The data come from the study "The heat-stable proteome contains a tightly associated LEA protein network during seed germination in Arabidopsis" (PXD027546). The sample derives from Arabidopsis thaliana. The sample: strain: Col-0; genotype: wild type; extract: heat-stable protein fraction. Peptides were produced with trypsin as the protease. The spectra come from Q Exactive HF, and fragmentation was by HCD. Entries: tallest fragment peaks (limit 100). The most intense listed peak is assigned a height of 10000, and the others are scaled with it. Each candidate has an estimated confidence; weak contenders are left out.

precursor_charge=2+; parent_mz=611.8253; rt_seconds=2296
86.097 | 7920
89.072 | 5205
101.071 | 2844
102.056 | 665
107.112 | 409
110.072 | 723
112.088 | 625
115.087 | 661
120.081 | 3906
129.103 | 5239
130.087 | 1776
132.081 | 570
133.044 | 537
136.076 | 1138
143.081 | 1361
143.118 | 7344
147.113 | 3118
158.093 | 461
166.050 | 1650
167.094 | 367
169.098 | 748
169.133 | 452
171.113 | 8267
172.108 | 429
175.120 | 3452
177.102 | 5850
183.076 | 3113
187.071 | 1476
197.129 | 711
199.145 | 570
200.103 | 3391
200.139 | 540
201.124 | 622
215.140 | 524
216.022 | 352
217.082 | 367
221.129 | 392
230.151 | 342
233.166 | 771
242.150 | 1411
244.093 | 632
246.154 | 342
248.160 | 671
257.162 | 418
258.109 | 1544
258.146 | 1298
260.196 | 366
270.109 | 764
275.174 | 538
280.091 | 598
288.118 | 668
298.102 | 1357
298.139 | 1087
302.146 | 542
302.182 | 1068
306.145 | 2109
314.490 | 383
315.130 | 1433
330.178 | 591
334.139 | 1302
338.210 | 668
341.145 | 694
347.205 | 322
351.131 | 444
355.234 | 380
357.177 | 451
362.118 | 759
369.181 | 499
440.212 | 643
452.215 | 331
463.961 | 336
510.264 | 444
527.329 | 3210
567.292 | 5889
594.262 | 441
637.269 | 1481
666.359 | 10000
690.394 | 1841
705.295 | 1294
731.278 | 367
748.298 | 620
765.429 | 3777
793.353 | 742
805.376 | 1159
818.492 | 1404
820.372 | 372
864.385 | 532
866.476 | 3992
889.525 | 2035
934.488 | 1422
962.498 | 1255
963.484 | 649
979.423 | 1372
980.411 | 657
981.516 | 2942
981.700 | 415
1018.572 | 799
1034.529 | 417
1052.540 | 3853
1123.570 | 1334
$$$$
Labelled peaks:
| m/z | ion |
|---|---|
| 112.09 | immonium R-NH3 |
| 136.08 | immonium Y |
| 143.12 | a2 |
| 158.09 | y1-NH3 |
| 171.11 | b2 |
| 175.12 | y1 |
| 242.15 | b3 |
| 246.15 | y2 |
| 258.11 | internal-AAD |
| 270.11 | internal-ADT-H2O |
| 288.12 | internal-ADT |
| 330.18 | y3-NH3 |
| 347.21 | y3 |
| 357.18 | b4 |
| 440.21 | b5-H2O |
| 510.26 | y4 |
| 567.29 | y5 |
| 666.36 | y6 |
| 765.43 | y7 |
| 866.48 | y8 |
| 963.48 | y9-H2O |
| 981.52 | y9 |
| 1034.53 | y10-H2O |
| 1052.54 | y10 |
| 1123.57 | y11 |
Peptide: VAADTVVGYTAR (prob. 0.99)
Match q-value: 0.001
Observed mass: 1221.636 Da
Peptide ends: one end was not made by the enzyme
Stretches of unproven order: none